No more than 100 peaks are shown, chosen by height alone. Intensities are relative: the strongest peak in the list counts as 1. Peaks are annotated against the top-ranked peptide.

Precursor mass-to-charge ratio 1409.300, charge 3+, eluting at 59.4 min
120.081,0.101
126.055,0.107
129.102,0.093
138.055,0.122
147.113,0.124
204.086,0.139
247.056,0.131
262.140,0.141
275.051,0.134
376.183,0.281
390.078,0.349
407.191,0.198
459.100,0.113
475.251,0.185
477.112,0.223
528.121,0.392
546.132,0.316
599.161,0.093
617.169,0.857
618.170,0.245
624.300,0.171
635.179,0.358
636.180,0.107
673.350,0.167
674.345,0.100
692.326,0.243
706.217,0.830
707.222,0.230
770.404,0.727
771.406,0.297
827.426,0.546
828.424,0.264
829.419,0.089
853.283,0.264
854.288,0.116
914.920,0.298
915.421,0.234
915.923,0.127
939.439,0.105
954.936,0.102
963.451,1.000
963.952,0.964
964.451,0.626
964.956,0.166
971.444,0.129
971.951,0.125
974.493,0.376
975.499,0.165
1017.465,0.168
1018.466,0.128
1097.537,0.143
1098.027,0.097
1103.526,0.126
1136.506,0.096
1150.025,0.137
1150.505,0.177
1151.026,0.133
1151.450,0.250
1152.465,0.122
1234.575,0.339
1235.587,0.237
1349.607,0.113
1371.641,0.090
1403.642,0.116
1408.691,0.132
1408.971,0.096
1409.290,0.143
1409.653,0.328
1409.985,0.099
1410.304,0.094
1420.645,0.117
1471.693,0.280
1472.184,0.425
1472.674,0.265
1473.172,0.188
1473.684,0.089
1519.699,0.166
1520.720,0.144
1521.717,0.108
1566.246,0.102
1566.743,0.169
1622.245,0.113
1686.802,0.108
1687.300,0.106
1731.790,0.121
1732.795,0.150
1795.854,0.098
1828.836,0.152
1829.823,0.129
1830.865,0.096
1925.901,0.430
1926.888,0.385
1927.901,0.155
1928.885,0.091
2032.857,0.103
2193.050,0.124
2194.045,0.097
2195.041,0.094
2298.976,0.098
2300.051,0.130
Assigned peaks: 147.113: y(1) +K, 262.140: y(2) +D, 376.183: y(3) +N, 475.251: y(4) +V, 673.350: y(6) +PT, 770.404: y(7) +P, 827.426: y(8) +G, 974.493: y(9) +F, 1103.526: y(10) +E, 1234.575: y(11) +M, 1349.607: y(12) +D, 1420.645: y(13) +A, 1519.699: y(14) +V, 1731.790: y(16) +PD, 1828.836: y(17) +P, 914.920: y(17)(2+), 1925.901: y(18) +P, 963.451: y(18)(2+), 2193.050: y(21) +PGL, 2032.857: b(17), 2300.051: b(20) +PGL, 129.102: y(1)-18, 954.936: y(18)-17(2+), 1151.450: b(11)-17, 1408.971: precursor(3+), 407.191: internal PPPD, 624.300: internal PPTVND, 120.081: imm F, 771.406: y(7) M+1, 828.424: y(8) M+1, 829.419: y(8) M+2, 915.421: y(17)(2+) M+1, 915.923: y(17)(2+) M+2, 963.952: y(18)(2+) M+1, 964.451: y(18)(2+) M+2, 964.956: y(18)(2+) M+3, 975.499: y(9) M+1, 1235.587: y(11) M+1, 1732.795: y(16) M+1, 1926.888: y(18) M+1, 1927.901: y(18) M+2, 2194.045: y(21) M+1, 2195.041: y(21) M+2
Matches: {"C(cam)MDSSAAFLQGLWQHYHPGLPPPDVADMEFGPPTVNDK picked at isotope +1": 0.90}
Modifications: carbamidomethylation on C1
Intensity explained: 50%
From protein: Multiple inositol polyphosphate phosphatase 1 (MINPP1, Q9UNW1)
Precursor neutral mass: 4224.878 Da (M+1 peak)
Residues the ladder does not order: C1-H17, P18-L20, P23-D24, P33-T34

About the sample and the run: Taxonomy: Homo sapiens. Proteins were cut into peptides with trypsin. Ion dissociation was performed by HCD.